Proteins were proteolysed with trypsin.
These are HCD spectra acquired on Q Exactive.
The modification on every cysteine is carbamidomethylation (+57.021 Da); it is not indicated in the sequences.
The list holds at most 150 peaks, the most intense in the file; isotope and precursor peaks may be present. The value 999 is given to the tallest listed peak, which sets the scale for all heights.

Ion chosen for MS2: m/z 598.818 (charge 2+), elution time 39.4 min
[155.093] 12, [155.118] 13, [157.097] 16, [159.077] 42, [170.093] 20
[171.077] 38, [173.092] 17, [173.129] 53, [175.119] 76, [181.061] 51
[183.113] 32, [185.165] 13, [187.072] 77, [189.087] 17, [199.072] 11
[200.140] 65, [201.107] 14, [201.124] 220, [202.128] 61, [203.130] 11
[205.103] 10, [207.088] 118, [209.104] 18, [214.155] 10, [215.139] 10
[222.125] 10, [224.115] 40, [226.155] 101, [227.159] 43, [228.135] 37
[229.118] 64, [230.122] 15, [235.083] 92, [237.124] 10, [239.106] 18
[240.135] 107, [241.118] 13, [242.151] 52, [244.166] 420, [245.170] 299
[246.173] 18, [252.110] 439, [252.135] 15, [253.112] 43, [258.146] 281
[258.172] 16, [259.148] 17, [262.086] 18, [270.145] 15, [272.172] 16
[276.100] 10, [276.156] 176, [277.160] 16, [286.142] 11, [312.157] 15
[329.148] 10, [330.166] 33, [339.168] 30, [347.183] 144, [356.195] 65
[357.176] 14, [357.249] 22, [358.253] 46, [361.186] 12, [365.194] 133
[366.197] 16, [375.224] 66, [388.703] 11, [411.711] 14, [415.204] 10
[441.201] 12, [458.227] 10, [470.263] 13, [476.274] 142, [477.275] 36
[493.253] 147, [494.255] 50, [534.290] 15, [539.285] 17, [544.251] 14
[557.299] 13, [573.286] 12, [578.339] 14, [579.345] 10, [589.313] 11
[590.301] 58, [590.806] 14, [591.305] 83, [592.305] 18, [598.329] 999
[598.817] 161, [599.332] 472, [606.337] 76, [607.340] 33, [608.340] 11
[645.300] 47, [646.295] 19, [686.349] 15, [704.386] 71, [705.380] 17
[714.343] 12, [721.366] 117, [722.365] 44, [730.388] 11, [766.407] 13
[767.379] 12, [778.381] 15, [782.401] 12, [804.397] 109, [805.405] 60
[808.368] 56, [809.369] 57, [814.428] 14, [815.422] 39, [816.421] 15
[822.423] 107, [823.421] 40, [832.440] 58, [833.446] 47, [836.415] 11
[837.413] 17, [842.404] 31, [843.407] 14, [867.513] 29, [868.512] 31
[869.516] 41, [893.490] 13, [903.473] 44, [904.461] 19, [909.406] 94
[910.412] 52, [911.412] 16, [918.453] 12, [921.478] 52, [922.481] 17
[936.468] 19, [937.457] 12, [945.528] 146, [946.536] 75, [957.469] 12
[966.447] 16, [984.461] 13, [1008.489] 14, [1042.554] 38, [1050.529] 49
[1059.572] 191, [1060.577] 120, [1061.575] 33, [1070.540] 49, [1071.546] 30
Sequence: HNIQIDTVEK
Confidence in the match: very high
Molecular formula: C51H85N15O18
Calculated mass: 1195.6197 Da
Backbone bonds with an ion: 9 of 9
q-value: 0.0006
Precursor neutral mass: 1195.621 Da
Residues whose order the peaks leave open: none
Annotation:
internal TV-CO: 173.129
internal TV-H2O: 183.113
internal NI-CO: 200.140
internal TV: 201.124
internal TV iso1: 202.128
internal TV iso2: 203.130
internal IQ-CO: 214.155
a2: 224.115
internal NI: 228.135
internal ID: 229.118
internal ID iso1: 230.122
b2-NH3: 235.083
internal IQ: 242.151
b2: 252.110
b2 iso1: 253.112
y2-H2O: 258.146
y2-H2O iso1: 259.148
y2: 276.156
y2 iso1: 277.160
internal IDT-H2O: 312.157
internal IDT: 330.166
b3-H2O: 347.183
internal NIQ: 356.195
internal QID: 357.176
b6++: 361.186
b3: 365.194
b3 iso1: 366.197
y3: 375.224
b7++: 411.711
internal QIDT: 458.227
internal IQID: 470.263
y4: 476.274
y4 iso1: 477.275
b4: 493.253
b4 iso1: 494.255
y5-H2O: 573.286
a5: 578.339
a5 iso1: 579.345
b5-NH3: 589.313
prec-NH3++: 590.301
prec-NH3++ iso1: 590.806
y5: 591.305
y5 iso1: 592.305
prec++: 598.817
b5: 606.337
b5 iso1: 607.340
b5 iso2: 608.340
y6: 704.386
b6: 721.366
b6 iso1: 722.365
b7-H2O: 804.397
b7-H2O iso1: 805.405
y7-H2O: 814.428
y7-NH3: 815.422
y7-NH3 iso1: 816.421
b7: 822.423
b7 iso1: 823.421
y7: 832.440
y7 iso1: 833.446
a8: 893.490
b8-H2O: 903.473
b8-NH3: 904.461
b8: 921.478
b8 iso1: 922.481
y8: 945.528
y8 iso1: 946.536
y9-NH3: 1042.554
b9: 1050.529
y9: 1059.572
y9 iso1: 1060.577
y9 iso2: 1061.575